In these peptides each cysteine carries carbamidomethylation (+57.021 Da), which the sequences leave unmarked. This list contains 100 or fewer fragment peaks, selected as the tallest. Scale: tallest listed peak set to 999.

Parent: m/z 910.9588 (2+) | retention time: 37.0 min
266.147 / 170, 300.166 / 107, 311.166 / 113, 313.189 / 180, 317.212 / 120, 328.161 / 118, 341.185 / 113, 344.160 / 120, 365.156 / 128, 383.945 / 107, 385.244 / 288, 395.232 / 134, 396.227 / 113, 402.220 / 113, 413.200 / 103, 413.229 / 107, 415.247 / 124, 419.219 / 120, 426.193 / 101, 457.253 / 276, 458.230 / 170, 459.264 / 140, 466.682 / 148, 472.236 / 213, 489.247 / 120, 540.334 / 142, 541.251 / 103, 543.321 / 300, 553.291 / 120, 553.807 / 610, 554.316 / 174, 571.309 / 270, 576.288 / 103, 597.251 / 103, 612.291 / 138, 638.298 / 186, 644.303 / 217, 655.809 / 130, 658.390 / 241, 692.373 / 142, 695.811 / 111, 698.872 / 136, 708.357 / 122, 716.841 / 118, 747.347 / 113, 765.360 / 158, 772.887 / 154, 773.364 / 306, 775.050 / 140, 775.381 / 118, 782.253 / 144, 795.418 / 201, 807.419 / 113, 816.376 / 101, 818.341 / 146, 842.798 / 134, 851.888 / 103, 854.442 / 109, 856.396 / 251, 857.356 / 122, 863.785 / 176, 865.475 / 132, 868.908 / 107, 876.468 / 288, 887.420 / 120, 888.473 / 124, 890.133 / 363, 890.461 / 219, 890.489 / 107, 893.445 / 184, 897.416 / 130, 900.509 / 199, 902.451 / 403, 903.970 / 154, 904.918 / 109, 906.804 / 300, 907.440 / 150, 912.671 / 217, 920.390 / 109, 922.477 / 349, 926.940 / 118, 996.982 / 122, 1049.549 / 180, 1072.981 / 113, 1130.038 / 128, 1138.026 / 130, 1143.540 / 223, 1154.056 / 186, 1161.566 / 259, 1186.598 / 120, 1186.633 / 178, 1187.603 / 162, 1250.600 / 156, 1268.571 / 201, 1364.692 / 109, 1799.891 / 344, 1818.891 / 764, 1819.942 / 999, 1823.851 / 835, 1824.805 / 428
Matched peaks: 658.390 is y6 | 876.468 is y8 +SM | 1250.600 is y12 | 458.230 is b5 | 571.309 is b6 +L | 773.364 is b8 +SD | 311.166 is b4-H2O | 553.291 is b6-H2O | 856.396 is b9-H2O | 902.451 is precursor-NH3^2
Proposed peptide: VGATELSDTASMGAEILR - about even, 45% / VGATELSDTAAM(ox)GAEILR - less likely, 15%
Neutral mass: 1819.903 Da

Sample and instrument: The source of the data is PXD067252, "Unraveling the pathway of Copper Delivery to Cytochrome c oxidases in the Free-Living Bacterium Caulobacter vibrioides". This one is from Caulobacter vibrioides NA1000. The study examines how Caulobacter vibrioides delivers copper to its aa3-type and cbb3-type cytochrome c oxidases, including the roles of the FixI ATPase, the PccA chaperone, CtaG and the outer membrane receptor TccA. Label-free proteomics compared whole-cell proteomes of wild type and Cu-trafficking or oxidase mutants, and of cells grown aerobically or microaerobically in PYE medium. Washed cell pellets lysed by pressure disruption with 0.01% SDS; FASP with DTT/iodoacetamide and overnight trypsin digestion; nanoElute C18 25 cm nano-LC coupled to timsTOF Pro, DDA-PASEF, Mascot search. Experimental condition: strain: NA1000; material: whole cells. Proteins were subjected to digestion with trypsin. What were the spectra measured on? timsTOF Pro.